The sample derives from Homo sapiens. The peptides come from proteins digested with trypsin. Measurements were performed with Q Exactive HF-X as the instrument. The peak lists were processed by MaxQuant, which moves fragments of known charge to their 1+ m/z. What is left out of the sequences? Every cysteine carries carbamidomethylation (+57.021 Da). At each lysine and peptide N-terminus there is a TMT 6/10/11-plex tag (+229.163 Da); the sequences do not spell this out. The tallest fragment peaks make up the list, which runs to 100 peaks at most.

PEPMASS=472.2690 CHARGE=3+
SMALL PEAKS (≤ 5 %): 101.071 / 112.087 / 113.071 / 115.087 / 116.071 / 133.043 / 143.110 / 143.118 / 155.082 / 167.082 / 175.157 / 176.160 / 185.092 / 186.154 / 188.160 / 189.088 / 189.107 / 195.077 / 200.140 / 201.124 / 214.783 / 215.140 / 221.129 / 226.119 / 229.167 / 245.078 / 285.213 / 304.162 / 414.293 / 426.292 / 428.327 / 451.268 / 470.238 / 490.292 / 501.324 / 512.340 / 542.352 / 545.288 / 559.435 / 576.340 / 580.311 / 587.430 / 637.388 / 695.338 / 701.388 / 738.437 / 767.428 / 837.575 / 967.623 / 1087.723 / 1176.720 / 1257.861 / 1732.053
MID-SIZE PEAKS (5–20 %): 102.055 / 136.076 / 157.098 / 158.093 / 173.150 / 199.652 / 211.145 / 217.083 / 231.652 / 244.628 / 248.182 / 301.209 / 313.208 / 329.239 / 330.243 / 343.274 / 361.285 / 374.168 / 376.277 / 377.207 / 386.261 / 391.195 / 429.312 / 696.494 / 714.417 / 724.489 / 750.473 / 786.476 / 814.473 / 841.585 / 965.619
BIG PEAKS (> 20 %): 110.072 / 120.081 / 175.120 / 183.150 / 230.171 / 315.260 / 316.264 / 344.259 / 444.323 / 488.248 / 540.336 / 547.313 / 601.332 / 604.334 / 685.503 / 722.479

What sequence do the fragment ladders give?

The precursor appears at m/z 472.2690 with charge 3+; its neutral mass is 1413.785 Da.

In the y series, reading runs from the C-terminus and begins at water plus a proton (19.018):
y1 175.120: +156.102 = R
y2 304.162: +129.042 = E
y3 391.195: +87.033 = S
y4 488.248: +97.053 = P
y5 601.332: +113.084 = L/I
y6 714.417: +113.085 = L/I
From the last y ion up to MH+: 700.38 = residues left unassigned

From a start of one proton (1.007), the b ions read from the N-terminal end:
b1 377.207: +376.200 = M(+15.99) with the terminal +229.16
b2 490.292: +113.085 = L/I
b3 547.313: +57.021 = G
b4 604.334: +57.021 = G
b5 701.388: +97.054 = P
b6 814.473: +113.085 = L/I

The spectrum is assigned to M[Oxidation]IGGPILPSER, calculated mass 1413.785 Da. The mass differences alone cannot distinguish L from I.

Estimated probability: 0.99
What each peak is: 102.055: immonium E, 112.087: immonium R-NH3, 158.093: y1-NH3, 175.120: y1, 230.171: intact tag, 244.628: y4^2, 304.162: y2, 374.168: y3-NH3, 377.207: b1, 391.195: y3, 426.292: b2-CH4SO, 470.238: y4-H2O, 488.248: y4, 490.292: b2, 540.336: b4-CH4SO, 547.313: b3, 576.340: a4, 601.332: y5, 604.334: b4, 637.388: b5-CH4SO, 701.388: b5, 714.417: y6, 750.473: b6-CH4SO, 786.476: a6, 814.473: b6